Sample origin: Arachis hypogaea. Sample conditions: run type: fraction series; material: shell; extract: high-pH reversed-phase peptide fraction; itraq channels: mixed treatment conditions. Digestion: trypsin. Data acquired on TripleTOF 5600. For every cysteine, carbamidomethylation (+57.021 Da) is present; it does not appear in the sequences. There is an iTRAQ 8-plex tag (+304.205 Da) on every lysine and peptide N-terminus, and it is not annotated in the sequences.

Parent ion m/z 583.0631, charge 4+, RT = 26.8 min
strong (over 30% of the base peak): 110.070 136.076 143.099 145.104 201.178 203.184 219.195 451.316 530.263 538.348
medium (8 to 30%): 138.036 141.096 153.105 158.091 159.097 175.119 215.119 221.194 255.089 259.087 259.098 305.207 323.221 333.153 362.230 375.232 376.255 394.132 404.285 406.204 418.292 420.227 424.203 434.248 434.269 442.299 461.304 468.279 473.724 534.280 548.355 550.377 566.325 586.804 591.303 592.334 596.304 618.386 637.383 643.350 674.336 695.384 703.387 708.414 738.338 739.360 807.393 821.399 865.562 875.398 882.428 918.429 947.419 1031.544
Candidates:
* DNGM(+15.99)HALIIYDDLSK - 0.99
Elemental formula: C88[13C]14H165N25[15N]2O32S; Theoretical neutral mass: 2328.2245 Da; Matched intensity: 31%; Backbone bonds with an ion: 10 of 14; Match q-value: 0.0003; Protein match: ATP synthase subunit alpha (atp1, A0A8F2YUP9); Protein positions: 262-276; Organism: Arachis hypogaea; Order taken from the database: D1-N2, Y10-L13
Explained peaks: y1 = 451.316; y2 = 538.348; b2 = 534.280; b3 = 591.303; b4 = 738.338; b5 = 875.398; b6++ = 473.724; b7++ = 530.263; b8++ = 586.804; b9++ = 643.350; b4-CH4SO = 674.336; immonium H = 110.070; immonium Y = 136.076